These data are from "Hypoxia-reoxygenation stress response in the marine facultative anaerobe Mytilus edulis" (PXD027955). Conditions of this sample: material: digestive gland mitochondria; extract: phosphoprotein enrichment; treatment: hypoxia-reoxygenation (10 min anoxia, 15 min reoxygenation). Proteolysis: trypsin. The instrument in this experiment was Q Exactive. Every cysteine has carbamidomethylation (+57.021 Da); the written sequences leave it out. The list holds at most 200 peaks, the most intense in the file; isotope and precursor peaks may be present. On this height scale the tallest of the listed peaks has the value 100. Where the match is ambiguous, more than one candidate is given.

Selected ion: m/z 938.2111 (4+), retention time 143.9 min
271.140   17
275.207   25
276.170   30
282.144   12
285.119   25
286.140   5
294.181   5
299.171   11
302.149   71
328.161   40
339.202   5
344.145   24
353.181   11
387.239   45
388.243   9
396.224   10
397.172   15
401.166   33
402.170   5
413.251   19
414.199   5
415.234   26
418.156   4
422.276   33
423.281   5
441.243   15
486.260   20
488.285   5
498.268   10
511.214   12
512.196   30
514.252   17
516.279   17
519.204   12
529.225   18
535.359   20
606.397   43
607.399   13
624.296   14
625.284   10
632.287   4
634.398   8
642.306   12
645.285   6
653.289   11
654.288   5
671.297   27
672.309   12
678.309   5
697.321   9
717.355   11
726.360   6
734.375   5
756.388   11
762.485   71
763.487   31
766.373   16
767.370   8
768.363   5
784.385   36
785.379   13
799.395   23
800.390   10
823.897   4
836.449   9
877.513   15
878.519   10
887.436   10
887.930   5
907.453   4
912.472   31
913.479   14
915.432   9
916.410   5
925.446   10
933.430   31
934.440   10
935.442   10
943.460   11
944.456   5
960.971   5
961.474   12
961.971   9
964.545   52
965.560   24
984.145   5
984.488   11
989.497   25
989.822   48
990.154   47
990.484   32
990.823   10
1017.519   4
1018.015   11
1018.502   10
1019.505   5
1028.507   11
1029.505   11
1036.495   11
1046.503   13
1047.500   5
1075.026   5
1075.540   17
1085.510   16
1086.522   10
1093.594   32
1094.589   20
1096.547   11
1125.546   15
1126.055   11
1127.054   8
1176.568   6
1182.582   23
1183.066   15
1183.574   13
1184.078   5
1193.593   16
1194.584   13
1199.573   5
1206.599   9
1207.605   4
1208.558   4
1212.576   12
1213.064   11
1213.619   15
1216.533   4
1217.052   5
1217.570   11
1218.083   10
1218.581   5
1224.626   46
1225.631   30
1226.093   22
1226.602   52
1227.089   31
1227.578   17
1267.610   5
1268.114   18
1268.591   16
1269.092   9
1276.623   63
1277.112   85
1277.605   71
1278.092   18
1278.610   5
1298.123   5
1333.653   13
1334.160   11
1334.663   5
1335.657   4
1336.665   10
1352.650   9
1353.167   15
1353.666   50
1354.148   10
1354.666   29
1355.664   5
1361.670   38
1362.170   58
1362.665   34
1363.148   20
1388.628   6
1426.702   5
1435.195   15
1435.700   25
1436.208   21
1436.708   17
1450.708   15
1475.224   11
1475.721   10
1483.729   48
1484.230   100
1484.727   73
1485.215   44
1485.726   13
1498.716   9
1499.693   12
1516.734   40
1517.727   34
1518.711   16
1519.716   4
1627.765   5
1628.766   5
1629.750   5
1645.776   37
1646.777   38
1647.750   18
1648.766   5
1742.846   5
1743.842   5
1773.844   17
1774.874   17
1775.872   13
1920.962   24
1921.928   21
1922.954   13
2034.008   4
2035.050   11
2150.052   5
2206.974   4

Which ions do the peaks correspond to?
275.21 -> y2; 422.28 -> y3; 535.36 -> y4; 606.40 -> y5; 762.49 -> y7; 877.51 -> y8; 964.55 -> y9; 1093.59 -> y10; 1224.63 -> y11; 1353.67 -> y12; 1516.73 -> y13; 1645.78 -> y14; 1773.84 -> y15; 887.44 -> y15^2; 1920.96 -> y16; 960.97 -> y16^2; 2034.01 -> y17; 1017.52 -> y17^2; 1075.03 -> y18^2; 1125.55 -> y19^2; 1182.58 -> y20^2; 1226.09 -> y21^2; 1276.62 -> y22^2; 1361.67 -> y24^2; 1435.20 -> y25^2; 1483.73 -> y26^2; 989.50 -> y26^3; 271.14 -> b3; 328.16 -> b4; 441.24 -> b5; 671.30 -> b7; 784.39 -> b8; 1028.51 -> b10; 1085.51 -> b11; 1206.60 -> y11-18; 1336.67 -> y12-17; 1498.72 -> y13-18; 1499.69 -> y13-17; 1627.77 -> y14-18; 1217.57 -> y21-17^2; 1267.61 -> y22-18^2; 1268.11 -> y22-17^2; 1352.65 -> y24-18^2; 1426.70 -> y25-17^2; 1475.22 -> y26-17^2; 653.29 -> b7-18; 766.37 -> b8-18; 413.25 -> a5; 756.39 -> a8; 276.17 -> internal-FK; 286.14 -> internal-GID; 299.17 -> internal-QGI; 302.15 -> internal-PFG; 344.15 -> internal-IDD; 401.17 -> internal-GIDD; 414.20 -> internal-QGID; 415.23 -> internal-IPFG; 418.16 -> internal-SNTD; 516.28 -> internal-PFGIT; 402.17 -> internal-GIDD M+1; 423.28 -> y3 M+1; 607.40 -> y5 M+1; 654.29 -> b7-18 M+1; 763.49 -> y7 M+1; 767.37 -> b8-18 M+1; 878.52 -> y8 M+1; 887.93 -> y15^2 M+1; 1029.51 -> b10 M+1; 1086.52 -> b11 M+1; 1094.59 -> y10 M+1; 1126.06 -> y19^2 M+1; 1207.61 -> y11-18 M+1; 1225.63 -> y11 M+1; 1226.60 -> y21^2 M+1; 1354.67 -> y12 M+1; 1355.66 -> y12 M+2; 1362.17 -> y24^2 M+1; 1362.67 -> y24^2 M+2; 1435.70 -> y25^2 M+1; 1436.21 -> y25^2 M+2; 1436.71 -> y25^2 M+3; 1475.72 -> y26-17^2 M+1; 1484.23 -> y26^2 M+1; 1484.73 -> y26^2 M+2; 1517.73 -> y13 M+1; 1628.77 -> y14-18 M+1; 1646.78 -> y14 M+1

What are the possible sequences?
AAQGIDDIPFGITSNTDIFKEYEMESDGVALFKK - very strong